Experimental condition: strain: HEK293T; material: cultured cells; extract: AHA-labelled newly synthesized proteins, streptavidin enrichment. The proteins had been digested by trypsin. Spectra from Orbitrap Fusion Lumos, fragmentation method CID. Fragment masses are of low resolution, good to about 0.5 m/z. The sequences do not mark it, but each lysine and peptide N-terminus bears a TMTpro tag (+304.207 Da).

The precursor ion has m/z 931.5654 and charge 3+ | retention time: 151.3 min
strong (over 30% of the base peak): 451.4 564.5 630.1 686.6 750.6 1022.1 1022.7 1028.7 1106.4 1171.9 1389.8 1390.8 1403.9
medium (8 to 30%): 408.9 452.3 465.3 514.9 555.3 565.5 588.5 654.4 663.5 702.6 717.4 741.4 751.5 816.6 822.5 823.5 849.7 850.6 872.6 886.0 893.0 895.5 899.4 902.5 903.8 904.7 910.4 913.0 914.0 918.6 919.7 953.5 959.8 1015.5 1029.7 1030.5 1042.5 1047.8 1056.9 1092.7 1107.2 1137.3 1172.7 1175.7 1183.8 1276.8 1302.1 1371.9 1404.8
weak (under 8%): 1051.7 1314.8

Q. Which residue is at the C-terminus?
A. The residue is lysine (K).

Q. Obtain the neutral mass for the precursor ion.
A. Multiplying (m/z − 1.00728) by 3 gives a neutral mass of 2791.674 Da.

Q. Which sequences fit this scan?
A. LNGQVLVFTLPLTDQVSVIK, 99%

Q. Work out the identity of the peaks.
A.
mz,ion
564.5,y2
1022.1,b16^2+
1389.8,b10
451.4,y1
1106.4,b18-H2O^2+
1028.7,b7
686.6,b10-H2O^2+
1403.9,y10
1171.9,b19^2+
1390.8,b10 13C
750.6,y4
1404.8,y10 13C
702.6,y10^2+
816.6,b5
1371.9,b10-H2O
1175.7,b8
565.5,y2 13C
663.5,y3
1029.7,b7 13C
1276.8,b9
751.5,y4 13C
1092.7,y7
717.4,b4
849.7,y5
452.3,y1 13C

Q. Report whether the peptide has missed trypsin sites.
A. The peptide contains none.

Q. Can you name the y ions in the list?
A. y1, y2, y3, y4, y5, y7 and y10.

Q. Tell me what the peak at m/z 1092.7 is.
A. The identity of the m/z 1092.7 peak is y7: the last 7 residues (DQVSVIK), charge 1+.

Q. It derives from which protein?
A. Splicing factor 3A subunit 1 (SF3A1, Q15459), residues 722 to 741.